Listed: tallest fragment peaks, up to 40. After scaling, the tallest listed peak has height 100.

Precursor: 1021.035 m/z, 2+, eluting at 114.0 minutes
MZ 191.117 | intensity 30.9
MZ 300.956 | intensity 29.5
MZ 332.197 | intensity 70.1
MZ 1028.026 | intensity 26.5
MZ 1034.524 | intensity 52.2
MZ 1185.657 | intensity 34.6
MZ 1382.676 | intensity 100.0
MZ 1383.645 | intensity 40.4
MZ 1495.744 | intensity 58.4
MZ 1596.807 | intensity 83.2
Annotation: y9 at 1034.524 | y12 at 1382.676 | y13 at 1495.744 | y14 at 1596.807 | b3 at 332.197 | a2 at 191.117
Proposed peptide: AFIITINSFGTELSKEDR
Est. probability: 0.90
Mods: none | Elemental formula: C91H145N23O30 | Bond coverage: 5 of 17 | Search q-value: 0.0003 | Protein match: V-type proton ATPase subunit d 1 (Atp6v0d1, P51863) | Protein's organism: Mus musculus | Precursor neutral mass: 2040.055 Da | Stretches of unproven order: A1-I3, N7-F9, G10-R18

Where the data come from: Sample species: Mus musculus. Digestion: trypsin. Fragmentation by HCD; spectra measured on Orbitrap Exploris 480.